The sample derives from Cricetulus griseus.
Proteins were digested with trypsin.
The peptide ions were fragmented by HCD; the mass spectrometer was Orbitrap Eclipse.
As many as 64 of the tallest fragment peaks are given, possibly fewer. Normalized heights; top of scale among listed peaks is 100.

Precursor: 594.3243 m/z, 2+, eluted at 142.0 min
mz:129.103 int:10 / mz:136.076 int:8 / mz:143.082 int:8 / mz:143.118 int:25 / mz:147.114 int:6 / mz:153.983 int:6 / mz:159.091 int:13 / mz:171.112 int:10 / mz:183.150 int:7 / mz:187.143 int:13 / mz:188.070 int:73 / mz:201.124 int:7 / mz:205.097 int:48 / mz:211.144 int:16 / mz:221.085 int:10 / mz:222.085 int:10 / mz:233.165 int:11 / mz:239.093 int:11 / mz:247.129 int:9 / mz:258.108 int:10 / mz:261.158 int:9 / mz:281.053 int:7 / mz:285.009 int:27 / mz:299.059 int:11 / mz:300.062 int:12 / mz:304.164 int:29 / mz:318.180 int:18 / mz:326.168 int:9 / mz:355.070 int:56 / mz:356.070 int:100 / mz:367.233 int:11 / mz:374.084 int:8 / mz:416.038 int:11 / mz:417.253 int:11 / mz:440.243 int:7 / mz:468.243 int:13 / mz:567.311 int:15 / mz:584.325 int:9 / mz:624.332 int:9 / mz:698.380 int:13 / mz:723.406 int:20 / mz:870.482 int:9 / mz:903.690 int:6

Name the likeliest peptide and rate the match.
AADPLVGVFLW (confidence 99%)

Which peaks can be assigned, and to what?
ion	m/z
y1 +W	205.097
y2 +L	318.180
b2 +AA	143.082
b3 +D	258.108
b5 +PL	468.243
b6 +V	567.311
b7 +G	624.332
b8 +V	723.406
b9 +F	870.482
internal-GVF	304.164
internal-DPL	326.168
internal-PLVG	367.233
Imm-W	159.091

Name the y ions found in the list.
y1 and y2.

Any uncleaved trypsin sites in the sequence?
None present.

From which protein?
Phosphatidylinositol 5-phosphate 4-kinase type-2 gamma (Pip4k2c, A0A3L7IHK6), residues 43 to 53.

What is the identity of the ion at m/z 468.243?
Peak m/z 468.243 -> b5: the first 5 residues (AADPL), charge 1+.